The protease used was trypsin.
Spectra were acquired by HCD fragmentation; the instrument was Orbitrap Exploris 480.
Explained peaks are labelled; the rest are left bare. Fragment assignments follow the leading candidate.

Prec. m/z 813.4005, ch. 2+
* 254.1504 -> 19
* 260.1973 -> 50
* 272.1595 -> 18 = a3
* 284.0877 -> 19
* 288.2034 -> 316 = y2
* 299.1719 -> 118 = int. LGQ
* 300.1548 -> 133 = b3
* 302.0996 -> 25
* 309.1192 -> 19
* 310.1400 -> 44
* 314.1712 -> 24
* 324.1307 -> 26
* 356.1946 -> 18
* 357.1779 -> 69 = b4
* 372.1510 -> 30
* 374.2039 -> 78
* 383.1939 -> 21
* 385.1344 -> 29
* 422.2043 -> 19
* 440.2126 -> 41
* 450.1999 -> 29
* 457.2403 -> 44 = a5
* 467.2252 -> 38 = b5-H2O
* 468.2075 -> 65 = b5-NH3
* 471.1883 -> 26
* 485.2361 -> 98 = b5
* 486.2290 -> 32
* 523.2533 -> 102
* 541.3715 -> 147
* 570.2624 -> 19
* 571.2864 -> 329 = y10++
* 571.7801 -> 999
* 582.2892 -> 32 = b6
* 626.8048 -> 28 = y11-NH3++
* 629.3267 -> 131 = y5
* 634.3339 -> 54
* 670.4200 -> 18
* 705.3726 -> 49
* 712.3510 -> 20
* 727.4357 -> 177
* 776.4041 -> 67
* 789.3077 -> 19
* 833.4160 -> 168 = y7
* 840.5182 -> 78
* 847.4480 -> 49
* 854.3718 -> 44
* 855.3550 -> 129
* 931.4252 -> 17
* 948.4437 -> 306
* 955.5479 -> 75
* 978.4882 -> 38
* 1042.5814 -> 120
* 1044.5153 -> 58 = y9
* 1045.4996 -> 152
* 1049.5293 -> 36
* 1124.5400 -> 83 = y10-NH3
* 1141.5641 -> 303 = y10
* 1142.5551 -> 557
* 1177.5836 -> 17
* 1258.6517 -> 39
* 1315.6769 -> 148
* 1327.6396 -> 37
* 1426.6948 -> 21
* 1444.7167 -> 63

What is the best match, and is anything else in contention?
GELGQPPNGFPEDLR
Assignment confidence: firm

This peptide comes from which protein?
Pyruvate carboxylase (pyc, Q1D5L2), residues 936 to 950.

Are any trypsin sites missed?
None.